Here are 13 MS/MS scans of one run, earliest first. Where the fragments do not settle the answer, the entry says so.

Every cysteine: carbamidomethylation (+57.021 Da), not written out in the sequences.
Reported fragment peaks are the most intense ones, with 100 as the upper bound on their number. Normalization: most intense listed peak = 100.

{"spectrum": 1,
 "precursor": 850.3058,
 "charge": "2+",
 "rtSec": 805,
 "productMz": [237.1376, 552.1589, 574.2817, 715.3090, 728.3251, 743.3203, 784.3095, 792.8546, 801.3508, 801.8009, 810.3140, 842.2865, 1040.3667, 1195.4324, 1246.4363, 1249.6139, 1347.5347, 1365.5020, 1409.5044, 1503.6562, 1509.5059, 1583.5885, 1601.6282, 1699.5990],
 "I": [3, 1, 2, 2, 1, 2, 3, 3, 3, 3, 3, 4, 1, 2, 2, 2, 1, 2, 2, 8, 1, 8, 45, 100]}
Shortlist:
#1 HVTS[Phospho]NAS[Phospho]DSESSYR (0.20)
#2 HVT[Phospho]SNAS[Phospho]DSESSYR (0.20)
#3 anything else (0.60)
Too few site-determining ions to place the modification firmly.
Fragment assignments for the leading candidate: b2 = 237.1376, y6 = 728.3251, y10 = 1195.4324, y12-H3PO4 = 1365.5020, p = 1699.5990

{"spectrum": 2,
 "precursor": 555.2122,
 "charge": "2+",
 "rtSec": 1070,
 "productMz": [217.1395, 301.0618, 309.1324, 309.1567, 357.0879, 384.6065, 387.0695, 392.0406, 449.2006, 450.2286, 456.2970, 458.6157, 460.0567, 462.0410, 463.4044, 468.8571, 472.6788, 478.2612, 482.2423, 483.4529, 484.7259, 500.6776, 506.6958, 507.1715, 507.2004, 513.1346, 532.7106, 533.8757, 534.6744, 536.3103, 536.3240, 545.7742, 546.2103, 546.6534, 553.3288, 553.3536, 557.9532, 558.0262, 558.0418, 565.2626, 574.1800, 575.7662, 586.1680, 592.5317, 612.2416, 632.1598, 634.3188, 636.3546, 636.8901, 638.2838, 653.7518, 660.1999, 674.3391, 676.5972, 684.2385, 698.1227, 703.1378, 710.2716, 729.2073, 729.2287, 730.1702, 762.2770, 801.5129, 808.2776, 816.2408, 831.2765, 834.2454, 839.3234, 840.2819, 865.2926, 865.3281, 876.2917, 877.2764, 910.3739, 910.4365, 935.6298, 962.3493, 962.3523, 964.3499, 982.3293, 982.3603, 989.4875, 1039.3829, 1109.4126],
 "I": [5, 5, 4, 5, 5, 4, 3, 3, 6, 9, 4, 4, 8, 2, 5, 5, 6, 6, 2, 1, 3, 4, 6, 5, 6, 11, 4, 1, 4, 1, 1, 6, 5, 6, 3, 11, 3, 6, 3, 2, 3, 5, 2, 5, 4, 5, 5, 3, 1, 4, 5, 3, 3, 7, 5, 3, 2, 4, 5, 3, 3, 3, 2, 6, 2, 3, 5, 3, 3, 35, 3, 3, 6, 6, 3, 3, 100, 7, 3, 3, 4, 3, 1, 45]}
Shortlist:
#1 FPGY[Phospho]DSESK (0.95)
Order not shown by the fragments: Y4-D5, S6-E7, S8-K9
Fragment assignments: y8-H2O²⁺ = 472.6788, internal PGY[Phospho]D = 513.1346, p-H2O²⁺ = 546.2103, b5 = 660.1999, internal PGY[Phospho]DSE = 729.2073, b6-H2O = 729.2287, y6 = 808.2776, y7 = 865.2926, b7 = 876.2917, y8 = 962.3493, p = 1109.4126

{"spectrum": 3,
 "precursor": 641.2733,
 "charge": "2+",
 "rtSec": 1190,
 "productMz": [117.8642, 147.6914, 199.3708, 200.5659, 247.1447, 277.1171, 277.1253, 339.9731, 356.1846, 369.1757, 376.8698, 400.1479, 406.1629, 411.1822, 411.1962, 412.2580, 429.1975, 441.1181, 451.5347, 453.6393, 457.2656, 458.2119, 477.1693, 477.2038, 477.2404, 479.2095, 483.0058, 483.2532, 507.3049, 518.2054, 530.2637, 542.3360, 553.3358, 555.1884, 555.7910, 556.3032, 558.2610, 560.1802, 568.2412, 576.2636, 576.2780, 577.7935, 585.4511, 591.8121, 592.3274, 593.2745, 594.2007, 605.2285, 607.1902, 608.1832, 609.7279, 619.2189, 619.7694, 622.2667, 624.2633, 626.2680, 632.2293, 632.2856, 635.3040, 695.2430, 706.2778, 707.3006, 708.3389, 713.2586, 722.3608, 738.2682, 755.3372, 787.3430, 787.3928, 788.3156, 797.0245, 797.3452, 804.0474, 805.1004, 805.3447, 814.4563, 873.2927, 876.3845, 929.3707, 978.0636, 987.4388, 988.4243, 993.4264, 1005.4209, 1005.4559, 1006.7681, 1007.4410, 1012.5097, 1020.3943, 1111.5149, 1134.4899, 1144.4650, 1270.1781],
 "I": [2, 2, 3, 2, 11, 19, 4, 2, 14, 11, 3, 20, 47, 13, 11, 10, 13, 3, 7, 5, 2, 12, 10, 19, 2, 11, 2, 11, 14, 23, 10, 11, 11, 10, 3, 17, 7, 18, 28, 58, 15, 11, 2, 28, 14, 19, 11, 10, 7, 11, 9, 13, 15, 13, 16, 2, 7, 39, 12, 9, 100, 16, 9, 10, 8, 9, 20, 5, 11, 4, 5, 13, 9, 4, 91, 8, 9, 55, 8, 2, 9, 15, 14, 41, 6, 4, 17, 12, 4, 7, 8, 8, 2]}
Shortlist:
#1 FEEAVTSY[Phospho]QK (0.99)
Order not shown by the fragments: Y8-K10
Fragment assignments: b2 = 277.1171, b3 = 406.1629, internal EEAV = 429.1975, b4 = 477.2038, y3 = 518.2054, b5-H2O = 558.2610, b5 = 576.2636, y4 = 605.2285, y5 = 706.2778, y6-H2O = 787.3430, y6-NH3 = 788.3156, y6 = 805.3447, y7 = 876.3845, y8 = 1005.4209, y9 = 1134.4899

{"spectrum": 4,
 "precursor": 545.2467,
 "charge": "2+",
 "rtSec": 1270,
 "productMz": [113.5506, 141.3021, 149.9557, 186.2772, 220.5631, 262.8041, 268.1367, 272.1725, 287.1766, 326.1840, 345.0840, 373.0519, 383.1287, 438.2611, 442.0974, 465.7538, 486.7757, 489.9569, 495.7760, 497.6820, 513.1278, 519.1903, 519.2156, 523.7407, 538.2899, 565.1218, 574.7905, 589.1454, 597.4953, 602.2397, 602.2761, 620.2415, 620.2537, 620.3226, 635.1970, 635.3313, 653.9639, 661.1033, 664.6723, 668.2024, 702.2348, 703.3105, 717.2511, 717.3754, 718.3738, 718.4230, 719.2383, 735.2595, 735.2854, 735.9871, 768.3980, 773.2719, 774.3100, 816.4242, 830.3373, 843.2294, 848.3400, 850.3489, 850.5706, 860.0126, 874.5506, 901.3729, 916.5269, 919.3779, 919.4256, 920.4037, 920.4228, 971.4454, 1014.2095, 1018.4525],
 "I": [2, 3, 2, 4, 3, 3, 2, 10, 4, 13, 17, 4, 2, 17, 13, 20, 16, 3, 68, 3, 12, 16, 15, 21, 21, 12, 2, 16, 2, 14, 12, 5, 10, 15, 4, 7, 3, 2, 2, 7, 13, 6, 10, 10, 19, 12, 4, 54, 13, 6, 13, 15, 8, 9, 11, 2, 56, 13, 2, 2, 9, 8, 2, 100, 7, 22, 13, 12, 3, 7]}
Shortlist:
#1 AVALDTY[Phospho]EK (0.99)
Order not shown by the fragments: Y7-K9
Fragment assignments: y3 = 519.1903, y4 = 620.2415, y5-H2O = 717.2511, y5 = 735.2595, y6-H2O = 830.3373, y6 = 848.3400, y7-H2O = 901.3729, y7 = 919.3779, y8 = 1018.4525

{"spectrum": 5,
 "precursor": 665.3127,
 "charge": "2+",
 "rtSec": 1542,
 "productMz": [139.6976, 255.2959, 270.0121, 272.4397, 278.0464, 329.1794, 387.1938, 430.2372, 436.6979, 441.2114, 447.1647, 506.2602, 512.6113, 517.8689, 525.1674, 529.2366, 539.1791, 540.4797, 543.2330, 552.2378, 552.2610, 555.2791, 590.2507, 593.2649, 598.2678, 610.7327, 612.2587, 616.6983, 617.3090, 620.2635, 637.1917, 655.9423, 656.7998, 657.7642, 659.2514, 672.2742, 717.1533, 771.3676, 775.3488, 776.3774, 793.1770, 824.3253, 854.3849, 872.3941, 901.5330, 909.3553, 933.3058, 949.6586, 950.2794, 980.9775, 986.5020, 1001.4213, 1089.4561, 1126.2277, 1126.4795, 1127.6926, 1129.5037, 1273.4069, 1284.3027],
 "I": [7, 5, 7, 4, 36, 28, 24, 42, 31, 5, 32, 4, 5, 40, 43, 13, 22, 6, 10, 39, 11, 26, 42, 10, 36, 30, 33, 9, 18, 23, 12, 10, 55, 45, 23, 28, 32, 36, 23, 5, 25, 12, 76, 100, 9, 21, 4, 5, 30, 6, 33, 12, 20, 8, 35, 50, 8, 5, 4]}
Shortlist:
#1 AGLSEPSQLY[Phospho]GK (0.90)
Order not shown by the fragments: A1-S4, S7-L9, G11-K12
Fragment assignments: b4 = 329.1794, y7²⁺ = 436.6979, y3 = 447.1647, b6 = 555.2791, p-NH3²⁺ = 656.7998, y6 = 775.3488, y7-H2O = 854.3849, y7 = 872.3941, y8 = 1001.4213, b10 = 1126.4795

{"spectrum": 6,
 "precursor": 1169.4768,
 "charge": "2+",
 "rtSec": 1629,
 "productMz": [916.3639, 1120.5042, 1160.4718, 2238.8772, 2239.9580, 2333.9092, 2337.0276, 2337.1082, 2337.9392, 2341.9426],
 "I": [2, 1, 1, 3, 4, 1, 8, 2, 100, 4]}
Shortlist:
#1 RDDIEDGDS[Phospho]MISSATSDTGSAK (0.10)
#2 RDDIEDGDSMISSATS[Phospho]DTGSAK (0.10)
#3 RDDIEDGDSMIS[Phospho]SATSDTGSAK (0.10)
#4 RDDIEDGDSMISSATSDTGS[Phospho]AK (0.10)
#5 anything else (0.60)
Too few site-determining ions to place the modification firmly.
Fragment assignments for the leading candidate: b8 = 916.3639, p-H3PO4²⁺ = 1120.5042, p-H2O²⁺ = 1160.4718, p = 2337.9392

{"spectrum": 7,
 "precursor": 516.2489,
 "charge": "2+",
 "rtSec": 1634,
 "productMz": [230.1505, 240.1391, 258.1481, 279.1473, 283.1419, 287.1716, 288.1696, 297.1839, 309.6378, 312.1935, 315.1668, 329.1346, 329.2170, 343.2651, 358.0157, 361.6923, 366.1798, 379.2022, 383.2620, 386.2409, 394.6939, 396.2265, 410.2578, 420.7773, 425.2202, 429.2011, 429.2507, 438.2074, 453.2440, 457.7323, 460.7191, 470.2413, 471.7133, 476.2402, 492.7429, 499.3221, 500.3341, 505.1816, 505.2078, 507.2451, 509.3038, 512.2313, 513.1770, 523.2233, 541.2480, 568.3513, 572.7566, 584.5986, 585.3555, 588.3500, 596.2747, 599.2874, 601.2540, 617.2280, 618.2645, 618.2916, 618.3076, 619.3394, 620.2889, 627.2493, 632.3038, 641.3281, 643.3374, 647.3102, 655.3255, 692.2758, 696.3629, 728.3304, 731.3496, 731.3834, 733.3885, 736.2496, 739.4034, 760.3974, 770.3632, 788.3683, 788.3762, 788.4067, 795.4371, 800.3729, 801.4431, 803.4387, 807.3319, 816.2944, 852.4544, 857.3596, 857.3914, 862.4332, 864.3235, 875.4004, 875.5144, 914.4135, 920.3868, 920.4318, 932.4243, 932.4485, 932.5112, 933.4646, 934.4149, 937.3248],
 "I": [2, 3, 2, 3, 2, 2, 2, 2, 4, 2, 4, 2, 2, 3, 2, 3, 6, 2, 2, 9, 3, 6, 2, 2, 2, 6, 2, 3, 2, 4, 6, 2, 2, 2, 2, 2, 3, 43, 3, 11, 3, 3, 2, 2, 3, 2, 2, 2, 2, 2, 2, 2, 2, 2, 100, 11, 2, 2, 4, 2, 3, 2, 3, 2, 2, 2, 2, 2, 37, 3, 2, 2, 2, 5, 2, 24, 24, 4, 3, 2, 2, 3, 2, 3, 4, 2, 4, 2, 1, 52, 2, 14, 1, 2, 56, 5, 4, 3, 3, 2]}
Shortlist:
#1 VGSGLLY[Phospho]SR (0.99)
Order not shown by the fragments: none
Fragment assignments: internal SGL = 258.1481, b4-H2O = 283.1419, y4²⁺ = 309.6378, internal GSGL = 315.1668, y5²⁺ = 366.1798, y6²⁺ = 394.6939, b5-H2O = 396.2265, y7-H2O²⁺ = 429.2011, y7²⁺ = 438.2074, y3 = 505.1816, p-H2O²⁺ = 507.2451, b6-H2O = 509.3038, y4 = 618.2645, y5 = 731.3496, b7 = 770.3632, y6 = 788.3683, b8 = 857.3914, y7 = 875.4004, y8-H2O = 914.4135, y8 = 932.4243

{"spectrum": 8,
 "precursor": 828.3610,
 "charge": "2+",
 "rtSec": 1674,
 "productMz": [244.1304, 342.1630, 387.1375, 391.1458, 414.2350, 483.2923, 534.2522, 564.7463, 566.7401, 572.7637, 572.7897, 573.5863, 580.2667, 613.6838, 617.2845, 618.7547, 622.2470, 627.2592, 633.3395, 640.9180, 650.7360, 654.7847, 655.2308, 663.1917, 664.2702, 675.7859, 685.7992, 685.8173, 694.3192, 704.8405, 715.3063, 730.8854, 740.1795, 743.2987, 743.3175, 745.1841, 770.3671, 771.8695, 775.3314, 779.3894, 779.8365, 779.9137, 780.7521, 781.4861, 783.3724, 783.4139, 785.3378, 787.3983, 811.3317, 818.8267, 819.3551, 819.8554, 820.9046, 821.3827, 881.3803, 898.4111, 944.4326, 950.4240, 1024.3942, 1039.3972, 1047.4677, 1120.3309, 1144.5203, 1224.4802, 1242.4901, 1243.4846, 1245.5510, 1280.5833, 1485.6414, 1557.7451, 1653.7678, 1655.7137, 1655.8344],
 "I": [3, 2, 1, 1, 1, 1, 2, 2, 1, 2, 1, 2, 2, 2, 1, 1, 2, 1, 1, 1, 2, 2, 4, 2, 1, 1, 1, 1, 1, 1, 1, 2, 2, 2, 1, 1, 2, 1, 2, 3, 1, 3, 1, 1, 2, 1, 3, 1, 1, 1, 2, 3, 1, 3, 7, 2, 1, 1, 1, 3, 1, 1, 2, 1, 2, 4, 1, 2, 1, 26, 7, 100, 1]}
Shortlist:
#1 AVDKPPS[Phospho]PS[Phospho]PIEMK (0.90)
Order not shown by the fragments: A1-V2, P5-S7, P8-S9, P10-K14
Fragment assignments: b4 = 414.2350, y10-H3PO4²⁺ = 572.7637, y11²⁺ = 685.7992, y12-H3PO4²⁺ = 694.3192, y12²⁺ = 743.3175, b7 = 775.3314, y7-H3PO4 = 783.4139, p-H2O²⁺ = 819.3551, p-NH3²⁺ = 819.8554, y7 = 881.3803, y8-H3PO4 = 950.4240, b9 = 1039.3972, y9-H3PO4 = 1047.4677, y10-H3PO4 = 1144.5203, y10-H2O = 1224.4802, y10 = 1242.4901, b12-H3PO4 = 1280.5833, p = 1655.7137

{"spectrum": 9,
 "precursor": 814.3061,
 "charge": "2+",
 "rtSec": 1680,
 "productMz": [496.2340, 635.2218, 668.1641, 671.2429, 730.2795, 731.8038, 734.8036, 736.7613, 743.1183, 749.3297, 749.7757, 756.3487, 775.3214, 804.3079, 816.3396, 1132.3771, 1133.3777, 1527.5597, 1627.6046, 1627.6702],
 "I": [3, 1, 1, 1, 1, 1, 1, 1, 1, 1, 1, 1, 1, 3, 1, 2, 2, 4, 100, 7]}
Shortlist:
#1 VGMAHPYES[Phospho]WY[Phospho]K (0.70)
#2 VGMAHPY[Phospho]ES[Phospho]WYK (0.10)
#3 VGMAHPY[Phospho]ESWY[Phospho]K (0.05)
Too few site-determining ions to place the modification firmly.
Fragment assignments for the leading candidate: b5 = 496.2340, y8²⁺ = 635.2218, b7 = 756.3487, y7 = 1132.3771, y7+i = 1133.3777, p = 1627.6046

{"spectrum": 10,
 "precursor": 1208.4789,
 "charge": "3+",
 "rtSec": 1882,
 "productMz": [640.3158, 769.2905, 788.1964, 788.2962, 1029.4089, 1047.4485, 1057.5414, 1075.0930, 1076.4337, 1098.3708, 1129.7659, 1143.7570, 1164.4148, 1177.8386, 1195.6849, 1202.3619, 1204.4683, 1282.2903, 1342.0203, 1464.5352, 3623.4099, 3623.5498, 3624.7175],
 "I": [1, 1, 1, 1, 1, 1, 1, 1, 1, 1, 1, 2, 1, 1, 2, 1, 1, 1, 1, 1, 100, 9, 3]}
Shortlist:
#1 DSGHGSTSVDSEGFSIPDTGSHCSSEYAASS[Phospho]PGDR (0.40)
#2 DSGHGSTSVDSEGFSIPDTGSHCSSEYAAS[Phospho]SPGDR (0.10)
#3 anything else (0.50)
Too few site-determining ions to place the modification firmly.
Fragment assignments for the leading candidate: y7 = 769.2905, y22²⁺ = 1204.4683, p = 3623.4099

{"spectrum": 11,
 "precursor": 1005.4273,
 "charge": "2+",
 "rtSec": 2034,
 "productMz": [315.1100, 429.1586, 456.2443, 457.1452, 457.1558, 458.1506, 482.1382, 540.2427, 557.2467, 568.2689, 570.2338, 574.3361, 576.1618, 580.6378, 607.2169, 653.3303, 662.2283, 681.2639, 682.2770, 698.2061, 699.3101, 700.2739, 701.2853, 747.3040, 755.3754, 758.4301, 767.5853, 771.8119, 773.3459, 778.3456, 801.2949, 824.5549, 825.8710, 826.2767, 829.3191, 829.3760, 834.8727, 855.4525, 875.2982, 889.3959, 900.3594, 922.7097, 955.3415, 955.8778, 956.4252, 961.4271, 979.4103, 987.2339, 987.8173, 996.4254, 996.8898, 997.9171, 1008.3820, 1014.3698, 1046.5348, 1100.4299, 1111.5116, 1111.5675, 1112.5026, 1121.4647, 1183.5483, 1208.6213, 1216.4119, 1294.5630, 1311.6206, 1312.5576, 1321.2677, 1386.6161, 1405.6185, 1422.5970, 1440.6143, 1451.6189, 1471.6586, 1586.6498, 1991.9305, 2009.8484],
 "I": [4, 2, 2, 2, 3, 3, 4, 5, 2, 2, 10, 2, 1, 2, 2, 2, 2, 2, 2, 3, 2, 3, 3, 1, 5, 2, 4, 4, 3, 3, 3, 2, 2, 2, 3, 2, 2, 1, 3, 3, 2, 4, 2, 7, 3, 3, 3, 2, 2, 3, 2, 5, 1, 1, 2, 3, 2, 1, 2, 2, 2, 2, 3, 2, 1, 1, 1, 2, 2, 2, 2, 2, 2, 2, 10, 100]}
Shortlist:
#1 Y[Phospho]VNLEEADNQTLDSYR (0.90)
Order not shown by the fragments: Y1-N3, E5-A7, N9-T11, D13-R16
Fragment assignments: a2 = 315.1100, a3 = 429.1586, b3 = 457.1452, y4 = 540.2427, b4 = 570.2338, y5 = 653.3303, b5-H2O = 681.2639, y14-NH3²⁺ = 825.8710, p-H3PO4²⁺ = 956.4252, p-H2O²⁺ = 996.4254, b8 = 1014.3698, y9 = 1111.5116, y11-NH3 = 1294.5630, y12-H2O = 1422.5970, y12 = 1440.6143, p = 2009.8484

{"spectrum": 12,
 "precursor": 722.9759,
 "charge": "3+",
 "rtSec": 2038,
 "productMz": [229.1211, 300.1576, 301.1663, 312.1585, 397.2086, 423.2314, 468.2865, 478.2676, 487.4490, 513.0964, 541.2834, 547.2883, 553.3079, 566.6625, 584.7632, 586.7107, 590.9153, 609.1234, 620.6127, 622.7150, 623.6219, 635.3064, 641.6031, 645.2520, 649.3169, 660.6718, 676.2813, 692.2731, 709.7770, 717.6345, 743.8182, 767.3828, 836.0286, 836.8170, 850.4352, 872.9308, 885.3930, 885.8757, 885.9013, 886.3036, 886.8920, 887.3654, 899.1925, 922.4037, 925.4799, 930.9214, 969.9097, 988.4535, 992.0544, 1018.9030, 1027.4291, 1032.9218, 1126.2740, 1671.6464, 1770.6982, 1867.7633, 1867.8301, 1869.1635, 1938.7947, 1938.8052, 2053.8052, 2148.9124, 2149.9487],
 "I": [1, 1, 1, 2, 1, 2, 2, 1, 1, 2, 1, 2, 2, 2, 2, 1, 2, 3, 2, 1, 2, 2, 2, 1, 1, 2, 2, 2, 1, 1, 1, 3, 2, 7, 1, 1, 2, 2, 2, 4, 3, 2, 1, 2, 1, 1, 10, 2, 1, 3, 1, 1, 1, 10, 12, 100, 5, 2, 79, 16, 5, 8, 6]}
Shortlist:
#1 LDAPVDY[Phospho]FY[Phospho]RPETQHR (0.90)
Order not shown by the fragments: D6-R10, P11-E12, T13-R16
Fragment assignments: b2 = 229.1211, b3 = 300.1576, internal PVD = 312.1585, b4 = 397.2086, b5-H2O = 478.2676, y4 = 541.2834, y6 = 767.3828, y14²⁺ = 969.9097, y15-NH3²⁺ = 1018.9030, y15²⁺ = 1027.4291, y11 = 1671.6464, y12 = 1770.6982, y13 = 1867.7633, y14 = 1938.7947, y15 = 2053.8052

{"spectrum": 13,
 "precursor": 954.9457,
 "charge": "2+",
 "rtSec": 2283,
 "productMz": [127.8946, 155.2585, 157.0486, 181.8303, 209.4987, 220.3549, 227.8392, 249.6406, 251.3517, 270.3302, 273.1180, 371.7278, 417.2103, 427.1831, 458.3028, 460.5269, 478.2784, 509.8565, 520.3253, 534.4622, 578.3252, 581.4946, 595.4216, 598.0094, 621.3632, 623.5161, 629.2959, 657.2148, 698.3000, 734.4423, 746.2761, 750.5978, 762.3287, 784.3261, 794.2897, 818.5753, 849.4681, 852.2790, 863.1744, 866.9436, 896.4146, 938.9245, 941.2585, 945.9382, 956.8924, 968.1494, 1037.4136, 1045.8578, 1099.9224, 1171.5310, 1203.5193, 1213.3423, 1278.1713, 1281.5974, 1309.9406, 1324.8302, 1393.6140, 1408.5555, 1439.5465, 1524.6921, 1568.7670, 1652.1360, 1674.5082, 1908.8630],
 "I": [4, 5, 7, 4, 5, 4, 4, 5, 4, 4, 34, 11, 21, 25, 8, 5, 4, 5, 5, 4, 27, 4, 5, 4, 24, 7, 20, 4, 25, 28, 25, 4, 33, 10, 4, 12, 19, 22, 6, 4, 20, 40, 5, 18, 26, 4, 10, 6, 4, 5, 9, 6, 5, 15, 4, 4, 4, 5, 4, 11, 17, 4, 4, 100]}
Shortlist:
#1 ASNLENS[Phospho]TYDLYTIPK (0.70)
#2 ASNLENST[Phospho]YDLYTIPK (0.15)
#3 anything else (0.15)
Too few site-determining ions to place the modification firmly.
Fragment assignments for the leading candidate: b3 = 273.1180, y4 = 458.3028, y5 = 621.3632, b6 = 629.2959, b7-H3PO4 = 698.3000, y6 = 734.4423, y12²⁺ = 762.3287, y7 = 849.4681, p-H2O²⁺ = 945.9382, p = 1908.8630

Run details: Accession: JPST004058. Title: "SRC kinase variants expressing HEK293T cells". The sample was prepared from Homo sapiens. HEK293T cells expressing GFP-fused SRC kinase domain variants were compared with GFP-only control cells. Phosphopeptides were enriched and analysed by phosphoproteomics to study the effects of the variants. Experimental condition: strain: HEK293T; material: cell lysate; extract: TiO2 phosphopeptide enrichment. The peptides result from digestion with trypsin.